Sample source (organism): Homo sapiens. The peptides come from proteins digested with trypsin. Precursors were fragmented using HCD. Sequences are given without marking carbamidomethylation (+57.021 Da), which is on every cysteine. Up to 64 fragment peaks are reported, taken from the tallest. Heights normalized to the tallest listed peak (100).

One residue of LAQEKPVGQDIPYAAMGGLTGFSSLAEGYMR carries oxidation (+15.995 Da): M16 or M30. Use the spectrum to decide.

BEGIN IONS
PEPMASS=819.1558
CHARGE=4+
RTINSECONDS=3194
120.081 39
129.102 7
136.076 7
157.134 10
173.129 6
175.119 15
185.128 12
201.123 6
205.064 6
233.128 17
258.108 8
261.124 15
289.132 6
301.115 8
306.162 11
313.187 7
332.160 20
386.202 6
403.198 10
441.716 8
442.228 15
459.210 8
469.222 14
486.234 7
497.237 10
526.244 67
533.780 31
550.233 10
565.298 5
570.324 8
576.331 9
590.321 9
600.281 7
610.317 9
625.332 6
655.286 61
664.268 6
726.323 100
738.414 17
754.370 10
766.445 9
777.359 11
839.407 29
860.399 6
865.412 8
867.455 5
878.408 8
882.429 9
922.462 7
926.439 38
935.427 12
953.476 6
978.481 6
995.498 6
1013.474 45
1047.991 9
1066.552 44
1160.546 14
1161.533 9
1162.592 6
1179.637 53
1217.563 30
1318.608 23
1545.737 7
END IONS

Looking at y4 at 526.244, y5 at 655.286 and y6 at 726.323, the match is with M16, not with M30. Site = M16; peptide = LAQEKPVGQDIPYAAM[Oxidation]GGLTGFSSLAEGYMR.

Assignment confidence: 0.99
Peak labels: y6 (726.323), y4 (526.244), y5 (655.286), b11 (1179.637), y9 (1013.474), b10 (1066.552), immonium F (120.081), y8 (926.439), b10²⁺ (533.780), y11 (1217.563), y7 (839.407), y12 (1318.608), int. PYA (332.160), int. PY-CO (233.128), int. PY (261.124), b4 (442.228), y1 (175.119), y10 (1160.546), y3 (469.222), b2 (185.128), y2 (306.162), int. PVGQD (497.237), a2 (157.134), int. PYAA (403.198), int. PYAAM[Oxidation] (550.233), b11²⁺ (590.321), b7 (766.445), int. PVGQDI (610.317), y20²⁺ (1047.991), int. GQD (301.115), int. QE (258.108), b5 (570.324), y15 (1545.737), immonium Y (136.076), y11-H2O²⁺ (600.281), b3 (313.187), int. SL-CO (173.129), y2-NH3 (289.132), int. SL (201.123), int. M[Oxidation]G (205.064), int. QEK (386.202)